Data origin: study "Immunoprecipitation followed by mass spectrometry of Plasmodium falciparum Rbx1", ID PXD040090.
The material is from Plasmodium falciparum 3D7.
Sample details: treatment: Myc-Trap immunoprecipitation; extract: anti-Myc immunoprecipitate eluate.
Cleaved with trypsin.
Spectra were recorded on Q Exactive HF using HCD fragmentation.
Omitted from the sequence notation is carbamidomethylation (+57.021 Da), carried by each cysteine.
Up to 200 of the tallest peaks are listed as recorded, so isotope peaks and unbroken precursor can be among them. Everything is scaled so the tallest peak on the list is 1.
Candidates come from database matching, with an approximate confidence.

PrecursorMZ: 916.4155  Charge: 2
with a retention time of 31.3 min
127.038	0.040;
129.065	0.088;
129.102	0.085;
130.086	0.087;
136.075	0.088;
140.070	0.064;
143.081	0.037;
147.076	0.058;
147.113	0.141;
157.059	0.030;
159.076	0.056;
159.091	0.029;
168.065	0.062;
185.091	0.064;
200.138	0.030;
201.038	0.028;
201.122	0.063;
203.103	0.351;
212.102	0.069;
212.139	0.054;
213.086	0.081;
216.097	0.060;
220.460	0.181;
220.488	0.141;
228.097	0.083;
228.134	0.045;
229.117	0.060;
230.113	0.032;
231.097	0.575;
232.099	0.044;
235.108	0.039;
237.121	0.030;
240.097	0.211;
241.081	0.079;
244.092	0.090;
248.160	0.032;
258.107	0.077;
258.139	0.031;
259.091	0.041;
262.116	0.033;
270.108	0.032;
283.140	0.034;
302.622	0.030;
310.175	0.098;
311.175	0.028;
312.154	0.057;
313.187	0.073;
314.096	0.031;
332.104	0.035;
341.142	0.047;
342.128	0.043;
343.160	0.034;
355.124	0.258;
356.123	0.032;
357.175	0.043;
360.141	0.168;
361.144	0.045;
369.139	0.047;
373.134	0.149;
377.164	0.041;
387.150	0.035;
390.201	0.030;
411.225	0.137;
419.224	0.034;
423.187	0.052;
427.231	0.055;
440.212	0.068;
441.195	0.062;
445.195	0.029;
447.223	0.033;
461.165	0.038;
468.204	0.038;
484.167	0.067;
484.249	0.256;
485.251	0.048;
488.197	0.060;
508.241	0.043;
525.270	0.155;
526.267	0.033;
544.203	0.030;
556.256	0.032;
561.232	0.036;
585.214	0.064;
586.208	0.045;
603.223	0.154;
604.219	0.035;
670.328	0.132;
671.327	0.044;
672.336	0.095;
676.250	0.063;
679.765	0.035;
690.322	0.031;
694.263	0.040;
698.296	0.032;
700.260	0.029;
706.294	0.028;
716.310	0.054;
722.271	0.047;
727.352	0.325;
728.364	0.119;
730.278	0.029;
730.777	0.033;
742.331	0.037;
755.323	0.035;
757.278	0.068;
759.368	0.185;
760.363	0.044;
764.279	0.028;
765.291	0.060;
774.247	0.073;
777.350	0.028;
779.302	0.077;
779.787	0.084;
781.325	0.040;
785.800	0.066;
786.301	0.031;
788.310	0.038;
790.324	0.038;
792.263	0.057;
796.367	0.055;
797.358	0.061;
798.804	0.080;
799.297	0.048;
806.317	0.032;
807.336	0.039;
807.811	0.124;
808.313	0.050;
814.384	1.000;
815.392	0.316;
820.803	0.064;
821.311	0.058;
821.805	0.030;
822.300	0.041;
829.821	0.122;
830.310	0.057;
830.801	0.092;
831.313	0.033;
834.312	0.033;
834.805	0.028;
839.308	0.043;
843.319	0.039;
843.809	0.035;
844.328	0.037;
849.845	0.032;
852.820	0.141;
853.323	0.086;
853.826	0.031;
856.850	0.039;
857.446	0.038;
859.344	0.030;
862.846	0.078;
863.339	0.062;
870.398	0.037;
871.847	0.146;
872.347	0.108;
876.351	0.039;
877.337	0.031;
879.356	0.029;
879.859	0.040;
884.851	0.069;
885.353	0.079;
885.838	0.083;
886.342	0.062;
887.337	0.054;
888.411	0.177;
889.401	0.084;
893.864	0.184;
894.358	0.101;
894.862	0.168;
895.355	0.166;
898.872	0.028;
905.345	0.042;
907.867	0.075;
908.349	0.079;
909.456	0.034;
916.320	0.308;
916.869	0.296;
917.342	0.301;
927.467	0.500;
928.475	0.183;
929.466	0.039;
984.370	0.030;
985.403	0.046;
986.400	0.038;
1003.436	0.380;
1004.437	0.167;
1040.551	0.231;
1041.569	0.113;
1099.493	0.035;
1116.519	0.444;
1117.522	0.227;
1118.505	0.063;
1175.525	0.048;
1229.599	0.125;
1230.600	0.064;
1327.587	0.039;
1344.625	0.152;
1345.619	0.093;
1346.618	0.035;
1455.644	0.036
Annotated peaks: y1-H2O (129.102); y1-NH3 (130.086); immonium Y (136.075); y1 (147.113); a2 (203.103); b2-H2O (213.086); b2 (231.097); b2 13C (232.099); y2 (310.175); y2 13C (311.175); b3-H2O (342.128); int(EQD-H2O) (355.124); int(QDI) (357.175); b3 (360.141); b3 13C (361.144); int(EEQ-H2O) (369.139); int(EQD) (373.134); int(EEQ) (387.150); y3 (411.225); int(IDES) (445.195); b4 (488.197); y4-NH3 (508.241); y4 (525.270); b5-H2O (585.214); b5 (603.223); y5 (672.336); b6-H2O (698.296); b6 (716.310); y6-NH3 (742.331); y6 (759.368); y7-H2O (870.398); y7 (888.411); y8 (1003.436); y8 13C (1004.437); y9-NH3 (1099.493); y9 (1116.519); y9 13C (1117.522); y10 (1229.599); y10 13C (1230.600); y11-NH3 (1327.587); y11 (1344.625); y11 13C (1345.619); y11 13C2 (1346.618); y12-NH3 (1455.644)
Best hit: TEEQDIIDESFNTYK, 99%
PTMs: none | Molecular formula: C79H118N18O32 | Calculated mass: 1830.8160 Da | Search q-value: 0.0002 | Protein: Coatomer subunit delta (PF3D7_1134800, Q8II16) | Protein positions: 202-216 | Observed mass: 1830.816 Da